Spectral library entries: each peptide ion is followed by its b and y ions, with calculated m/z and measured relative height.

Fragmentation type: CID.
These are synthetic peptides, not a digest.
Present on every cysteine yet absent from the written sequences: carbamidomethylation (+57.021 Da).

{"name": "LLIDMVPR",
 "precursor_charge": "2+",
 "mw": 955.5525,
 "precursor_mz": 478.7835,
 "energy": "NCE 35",
 "peaks": [[175.12, 10, "y1"], [227.18, 29, "b2"], [272.17, 3, "y2"], [309.16, 1, "y5^2"], [340.26, 2, "b3"], [371.24, 3, "y3"], [422.24, 8, "y7^2"], [455.29, 4, "b4"], [502.28, 4, "y4"], [586.33, 6, "b5"], [617.31, 4, "y5"], [685.40, 1, "b6"], [730.39, 100, "y6"], [782.45, 7, "b7"], [843.48, 14, "y7"]]}

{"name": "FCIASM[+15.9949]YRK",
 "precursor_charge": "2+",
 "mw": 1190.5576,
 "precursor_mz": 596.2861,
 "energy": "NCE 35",
 "peaks": [[303.21, 4, "y2"], [307.16, 1, "y4^2"], [308.11, 64, "b2"], [386.19, 1, "y6^2"], [421.19, 23, "b3"], [442.74, 12, "y7^2"], [466.28, 13, "y3"], [492.23, 11, "b4"], [522.75, 30, "y8^2"], [523.23, 19, "b8^2"], [579.26, 8, "b5"], [613.31, 7, "y4"], [700.34, 48, "y5"], [726.29, 1, "b6"], [771.38, 100, "y6"], [884.47, 91, "y7"], [889.36, 2, "b7"], [1044.50, 2, "y8"], [1045.46, 11, "b8"]]}

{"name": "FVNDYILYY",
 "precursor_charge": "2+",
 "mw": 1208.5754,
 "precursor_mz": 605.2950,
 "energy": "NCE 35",
 "peaks": [[182.08, 23, "y1"], [247.14, 2, "b2"], [345.14, 40, "y2"], [361.19, 1, "b3"], [458.23, 69, "y3"], [476.21, 4, "b4"], [571.31, 17, "y4"], [639.28, 18, "b5"], [734.38, 4, "y5"], [752.36, 100, "b6"], [849.40, 2, "y6"], [865.45, 56, "b7"], [963.45, 1, "y7"], [1028.51, 91, "b8"], [1062.51, 1, "y8"]]}

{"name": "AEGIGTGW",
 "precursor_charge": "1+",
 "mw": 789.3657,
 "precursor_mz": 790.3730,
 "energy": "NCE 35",
 "peaks": [[258.11, 8, "b3"], [262.12, 10, "y2"], [363.17, 2, "y3"], [371.19, 13, "b4"], [420.19, 36, "y4"], [428.21, 6, "b5"], [529.26, 24, "b6"], [533.27, 20, "y5"], [586.28, 53, "b7"], [590.29, 100, "y6"], [719.34, 7, "y7"]]}

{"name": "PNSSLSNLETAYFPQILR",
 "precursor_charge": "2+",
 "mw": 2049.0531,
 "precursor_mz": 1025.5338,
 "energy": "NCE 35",
 "peaks": [[288.20, 1, "y2"], [299.14, 1, "b3"], [386.17, 2, "b4"], [401.29, 3, "y3"], [499.25, 3, "b5"], [529.35, 2, "y4"], [586.28, 2, "b6"], [619.33, 1, "y10^2"], [626.40, 100, "y5"], [700.33, 4, "b7"], [773.47, 75, "y6"], [776.41, 1, "y13^2"], [813.41, 10, "b8"], [832.95, 1, "y14^2"], [876.47, 1, "y15^2"], [919.99, 2, "y16^2"], [936.53, 54, "y7"], [942.45, 8, "b9"], [977.01, 1, "y17^2"], [1007.57, 38, "y8"], [1043.50, 4, "b10"], [1108.61, 40, "y9"], [1114.54, 9, "b11"], [1237.66, 46, "y10"], [1277.60, 13, "b12"], [1350.74, 15, "y11"], [1424.67, 22, "b13"], [1464.78, 13, "y12"], [1521.72, 1, "b14"], [1551.82, 23, "y13"], [1649.78, 2, "b15"], [1664.90, 4, "y14"], [1751.93, 3, "y15"], [1762.86, 2, "b16"], [1838.96, 3, "y16"], [1875.95, 4, "b17"]]}